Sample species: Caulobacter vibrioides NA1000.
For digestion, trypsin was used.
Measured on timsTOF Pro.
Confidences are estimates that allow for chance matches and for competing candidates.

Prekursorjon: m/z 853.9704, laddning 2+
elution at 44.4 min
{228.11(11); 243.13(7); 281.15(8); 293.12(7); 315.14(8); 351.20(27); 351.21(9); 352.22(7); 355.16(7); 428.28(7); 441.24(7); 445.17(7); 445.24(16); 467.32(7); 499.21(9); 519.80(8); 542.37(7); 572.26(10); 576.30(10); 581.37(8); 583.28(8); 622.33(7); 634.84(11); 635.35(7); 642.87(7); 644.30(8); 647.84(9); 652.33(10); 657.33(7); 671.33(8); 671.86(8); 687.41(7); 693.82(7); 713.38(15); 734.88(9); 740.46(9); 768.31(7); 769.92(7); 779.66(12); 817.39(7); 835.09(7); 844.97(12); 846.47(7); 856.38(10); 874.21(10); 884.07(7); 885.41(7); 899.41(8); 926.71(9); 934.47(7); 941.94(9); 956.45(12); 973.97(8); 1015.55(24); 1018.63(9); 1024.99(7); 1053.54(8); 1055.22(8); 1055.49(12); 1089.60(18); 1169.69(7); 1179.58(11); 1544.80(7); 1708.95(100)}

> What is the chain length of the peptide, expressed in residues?
Length: 15 residues.

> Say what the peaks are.
y3+ +FGK = 351.20; y9+ = 1018.63; y12++ +YED = 713.38; y13++ +I = 769.92; b4+ = 445.24; b7+ +EDK = 817.39; b9+ +VV = 1015.55; b11++ +DL = 622.33; parent-H2O++ = 844.97

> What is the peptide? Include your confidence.
APIYEDKVVDLIFGK (confidence 0.99)